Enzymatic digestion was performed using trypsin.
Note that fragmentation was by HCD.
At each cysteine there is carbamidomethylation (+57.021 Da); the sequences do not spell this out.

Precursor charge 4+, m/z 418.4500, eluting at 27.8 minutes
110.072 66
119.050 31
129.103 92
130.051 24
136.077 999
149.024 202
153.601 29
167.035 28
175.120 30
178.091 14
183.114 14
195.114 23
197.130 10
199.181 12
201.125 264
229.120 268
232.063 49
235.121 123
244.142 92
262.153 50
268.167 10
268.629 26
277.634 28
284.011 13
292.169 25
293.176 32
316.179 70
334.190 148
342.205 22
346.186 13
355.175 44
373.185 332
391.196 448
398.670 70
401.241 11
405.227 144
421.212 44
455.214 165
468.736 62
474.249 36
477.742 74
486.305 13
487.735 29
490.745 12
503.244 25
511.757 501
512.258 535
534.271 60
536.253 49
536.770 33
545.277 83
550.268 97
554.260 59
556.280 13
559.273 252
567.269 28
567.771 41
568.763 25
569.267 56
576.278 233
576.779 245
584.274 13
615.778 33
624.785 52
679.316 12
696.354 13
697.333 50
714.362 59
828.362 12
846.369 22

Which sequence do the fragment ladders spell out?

Precursor m/z 418.4500, charge 4+, neutral mass 1669.771 Da.

We read the y series from the C-terminus, starting from water plus a proton (19.018):
y1 175.120: +156.102 = R
y2 262.153: +87.033 = S
y3 391.196: +129.043 = E
y4 554.260: +163.064 = Y
y6 846.369: +292.109 = a gap (could be E + Y, in either order)
Gap between the last y ion and the whole peptide (MH+): 824.41 = a gap (residues unknown)

b series, read from the N-terminus, starting from a proton (1.007):
b2 235.121: +234.114 = a gap (could be A + Y, or F + S, or H + P, in either order)
b3 334.190: +99.069 = V
b4 405.227: +71.037 = A
b5 534.271: +129.044 = E
b6 697.333: +163.062 = Y

Given the precursor mass, the b ion at 697.333 and the y ion at 846.369 break bonds that are 128.08 apart: K

From these steps alone: [234.114]VAEYK[292.109]YESR.

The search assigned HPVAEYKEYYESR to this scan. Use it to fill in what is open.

234.114 = HP (calculated 234.112)
292.109 = EY (calculated 292.106)
Whole peptide: calculated 1669.774 Da, measured 1669.771.

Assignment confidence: 90%
Marked peaks: 110.072 -> immonium H; 136.077 -> immonium Y; 175.120 -> y1; 197.130 -> int PV; 235.121 -> b2; 244.142 -> y2-H2O; 262.153 -> y2; 268.167 -> int PVA; 268.629 -> y4-H2O(2+); 277.634 -> y4(2+); 292.169 -> int YK; 316.179 -> b3-H2O; 334.190 -> b3; 373.185 -> b9(3+); 391.196 -> y3; 405.227 -> b4; 421.212 -> int EYK; 468.736 -> b8-H2O(2+); 477.742 -> b8(2+); 487.735 -> y7(2+); 534.271 -> b5; 536.253 -> y4-H2O; 550.268 -> b9-H2O(2+); 554.260 -> y4; 559.273 -> b9(2+); 569.267 -> y8(2+); 584.274 -> int YKEY; 624.785 -> y9-H2O(2+); 697.333 -> b6; 828.362 -> y6-H2O; 846.369 -> y6